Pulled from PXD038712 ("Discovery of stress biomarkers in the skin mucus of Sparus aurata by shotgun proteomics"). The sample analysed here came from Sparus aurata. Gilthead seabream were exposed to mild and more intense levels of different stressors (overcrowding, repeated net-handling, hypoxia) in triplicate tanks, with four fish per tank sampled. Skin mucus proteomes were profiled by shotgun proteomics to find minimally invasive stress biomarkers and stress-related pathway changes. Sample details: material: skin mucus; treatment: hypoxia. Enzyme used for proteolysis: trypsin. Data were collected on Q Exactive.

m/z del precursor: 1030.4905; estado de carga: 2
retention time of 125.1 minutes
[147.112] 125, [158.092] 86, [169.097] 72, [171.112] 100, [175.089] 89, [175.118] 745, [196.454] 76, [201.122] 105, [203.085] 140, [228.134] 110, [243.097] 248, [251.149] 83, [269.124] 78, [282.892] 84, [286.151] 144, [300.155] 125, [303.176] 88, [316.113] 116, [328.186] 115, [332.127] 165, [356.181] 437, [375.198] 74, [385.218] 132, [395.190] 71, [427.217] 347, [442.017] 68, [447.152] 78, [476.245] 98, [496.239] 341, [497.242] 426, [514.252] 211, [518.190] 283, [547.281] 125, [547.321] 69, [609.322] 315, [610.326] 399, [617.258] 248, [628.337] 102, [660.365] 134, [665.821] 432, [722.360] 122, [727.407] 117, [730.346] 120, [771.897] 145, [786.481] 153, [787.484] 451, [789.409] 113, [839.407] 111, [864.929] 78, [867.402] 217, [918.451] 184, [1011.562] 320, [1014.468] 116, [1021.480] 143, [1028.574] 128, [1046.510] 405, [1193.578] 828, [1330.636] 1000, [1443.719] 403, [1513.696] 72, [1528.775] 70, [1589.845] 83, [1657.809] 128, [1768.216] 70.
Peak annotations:
ion	m/z
y1 +R	175.118
y3 +AE	375.198
y4 +T	476.245
y5 +A	547.281
y6 +L	660.365
y7 +E	789.409
y8 +E	918.451
y9 +Q	1046.510
y10 +F	1193.578
y11 +H	1330.636
y11(2+)	665.821
y12 +L	1443.719
y12(2+)	722.360
y13(2+) +V	771.897
y14 +D	1657.809
y15(2+) +A	864.929
b2 +AM	203.085
b3 +E	332.127
b5 +AD	518.190
b6 +V	617.258
b7 +L	730.346
b8 +H	867.402
b9 +F	1014.468
b13	1513.696
y1-NH3	158.092
y2-H2O	286.151
a2	175.089
a8	839.407
precursor-H2O(2+)	1021.480
LH internal	251.149
EAD internal	316.113
DVL internal	328.186
MEAD internal	447.152
Best match: AMEADVLHFQEELATAER
Probability correct: 0.99
Mods: none
Monoisotopic mass: 2058.9681 Da
Share of listed intensity explained: 57%
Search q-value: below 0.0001
From protein: Myosin-9 (MYH9, A0A671YDP7)
Location: 1703-1720
Observed mass: 2058.966 Da
Order taken from the database: A1-M2, A16-E17